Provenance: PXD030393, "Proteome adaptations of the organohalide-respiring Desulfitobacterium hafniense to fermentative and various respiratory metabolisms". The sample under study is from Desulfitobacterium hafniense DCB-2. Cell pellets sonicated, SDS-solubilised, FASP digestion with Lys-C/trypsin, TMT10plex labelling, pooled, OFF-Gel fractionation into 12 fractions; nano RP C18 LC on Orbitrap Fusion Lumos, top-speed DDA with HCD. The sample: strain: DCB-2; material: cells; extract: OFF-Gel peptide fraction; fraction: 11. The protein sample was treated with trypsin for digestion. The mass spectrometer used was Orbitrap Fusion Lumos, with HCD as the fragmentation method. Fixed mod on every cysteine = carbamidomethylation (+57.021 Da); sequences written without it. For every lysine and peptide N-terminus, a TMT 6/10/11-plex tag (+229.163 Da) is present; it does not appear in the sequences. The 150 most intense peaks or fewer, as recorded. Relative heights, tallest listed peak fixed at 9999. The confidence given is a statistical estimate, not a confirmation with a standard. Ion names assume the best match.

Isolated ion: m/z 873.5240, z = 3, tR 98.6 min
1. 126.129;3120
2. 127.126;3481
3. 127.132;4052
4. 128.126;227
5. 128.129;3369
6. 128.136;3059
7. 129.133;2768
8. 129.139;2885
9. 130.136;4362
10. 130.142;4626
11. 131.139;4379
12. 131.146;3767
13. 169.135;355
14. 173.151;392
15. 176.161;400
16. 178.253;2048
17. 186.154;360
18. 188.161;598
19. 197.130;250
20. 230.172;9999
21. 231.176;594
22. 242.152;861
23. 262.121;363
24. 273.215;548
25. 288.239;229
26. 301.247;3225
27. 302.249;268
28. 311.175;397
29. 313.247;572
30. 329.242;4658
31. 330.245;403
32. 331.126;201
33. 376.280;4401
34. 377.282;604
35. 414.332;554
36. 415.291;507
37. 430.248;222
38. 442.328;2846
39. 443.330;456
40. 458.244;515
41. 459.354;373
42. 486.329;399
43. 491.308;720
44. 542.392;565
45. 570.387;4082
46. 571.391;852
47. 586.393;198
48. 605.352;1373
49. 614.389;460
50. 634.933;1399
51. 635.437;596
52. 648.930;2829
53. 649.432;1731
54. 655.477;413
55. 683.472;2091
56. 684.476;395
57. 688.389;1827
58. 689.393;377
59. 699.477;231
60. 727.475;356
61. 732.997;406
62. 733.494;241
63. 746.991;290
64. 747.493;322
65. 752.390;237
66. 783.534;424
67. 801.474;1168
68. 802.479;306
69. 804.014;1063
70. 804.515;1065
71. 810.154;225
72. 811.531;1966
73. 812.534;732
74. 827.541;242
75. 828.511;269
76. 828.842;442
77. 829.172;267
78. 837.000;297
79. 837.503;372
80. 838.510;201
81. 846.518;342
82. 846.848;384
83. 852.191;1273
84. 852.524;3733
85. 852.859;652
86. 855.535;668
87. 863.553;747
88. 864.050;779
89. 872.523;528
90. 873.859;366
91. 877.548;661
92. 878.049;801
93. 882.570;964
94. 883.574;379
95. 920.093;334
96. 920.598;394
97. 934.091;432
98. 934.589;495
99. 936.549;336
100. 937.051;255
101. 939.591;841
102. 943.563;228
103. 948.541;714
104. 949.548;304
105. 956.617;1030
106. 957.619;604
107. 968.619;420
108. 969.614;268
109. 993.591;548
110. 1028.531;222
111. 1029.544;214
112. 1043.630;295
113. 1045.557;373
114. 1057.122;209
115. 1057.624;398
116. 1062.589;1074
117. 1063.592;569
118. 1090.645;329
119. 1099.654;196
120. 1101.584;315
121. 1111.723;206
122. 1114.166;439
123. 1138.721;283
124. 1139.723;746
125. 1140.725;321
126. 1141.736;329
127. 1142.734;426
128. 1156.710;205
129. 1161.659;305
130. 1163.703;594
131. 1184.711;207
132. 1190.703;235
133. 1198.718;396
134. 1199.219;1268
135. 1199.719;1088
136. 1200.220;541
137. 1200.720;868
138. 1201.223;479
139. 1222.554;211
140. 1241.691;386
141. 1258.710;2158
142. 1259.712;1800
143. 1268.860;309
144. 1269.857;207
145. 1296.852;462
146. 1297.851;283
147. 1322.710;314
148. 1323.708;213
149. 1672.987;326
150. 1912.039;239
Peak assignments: 376.280 -> y1+ +K; 491.308 -> y2+ +D; 605.352 -> y3+ +N; 752.390 -> y4+ +M[Oxidation]; 1322.710 -> y9+; 329.242 -> b1+ +V; 442.328 -> b2+ +I; 570.387 -> b3+ +Q; 683.472 -> b4+ +I; 811.531 -> b5+ +Q; 882.570 -> b6+ +A; 939.591 -> b7+ +G; 1296.852 -> b8+ +K; 648.930 -> b8++; 746.991 -> b10++ +PV; 804.014 -> b11++ +N; 877.548 -> b12++ +F; 934.091 -> b13++ +L; 688.389 -> y4-CH4SO+; 801.474 -> y5-CH4SO+; 948.541 -> y6-CH4SO+; 1062.589 -> y7-CH4SO+; 1161.659 -> y8-CH4SO+; 1258.710 -> y9-CH4SO+; 1672.987 -> y11-CH4SO+; 301.247 -> a1+; 414.332 -> a2+; 542.392 -> a3+; 655.477 -> a4+; 783.534 -> a5+; 1268.860 -> a8+; 852.191 -> p-CH4SO+++; 311.175 -> int. PVN; 458.244 -> int. PVNF; 486.329 -> int. AGK; 614.389 -> int. QAGK; 230.172 -> intact tag; 126.129 -> reporter; 127.126 -> reporter; 127.132 -> reporter; 128.126 -> reporter; 128.129 -> reporter; 128.136 -> reporter; 129.133 -> reporter; 129.139 -> reporter; 130.136 -> reporter; 130.142 -> reporter; 131.139 -> reporter; 131.146 -> reporter; 231.176 -> intact tag 13C; 302.249 -> a1+ 13C; 330.245 -> b1+ 13C; 377.282 -> y1+ 13C; 443.330 -> b2+ 13C; 571.391 -> b3+ 13C; 649.432 -> b8++ 13C; 684.476 -> b4+ 13C; 689.393 -> y4-CH4SO+ 13C; 747.493 -> b10++ 13C; 802.479 -> y5-CH4SO+ 13C; 804.515 -> b11++ 13C; 812.534 -> b5+ 13C; 852.524 -> p-CH4SO+++ 13C; 852.859 -> p-CH4SO+++ 13C2; 878.049 -> b12++ 13C; 883.574 -> b6+ 13C; 934.589 -> b13++ 13C; 949.548 -> y6-CH4SO+ 13C; 1063.592 -> y7-CH4SO+ 13C; 1259.712 -> y9-CH4SO+ 13C; 1269.857 -> a8+ 13C; 1297.851 -> b8+ 13C; 1323.708 -> y9+ 13C
Best candidate: VIQIQAGKPVNFLM[Oxidation]NDK
Estimated probability: 0.99
Modifications: oxidation on M14
Chemical formula: C110[13C]12H203N26[15N]3O31S
Calculated mass: 2617.5234 Da
Explained intensity: 77%
Cleavages seen: 15 of 16
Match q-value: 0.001
From protein: CoA-substrate-specific enzyme activase (Dhaf_3911, B8FSD8)
Protein positions: 108-124
Taxon: Desulfitobacterium hafniense
Observed mass: 2617.550 Da
Stretches of unproven order: P9-V10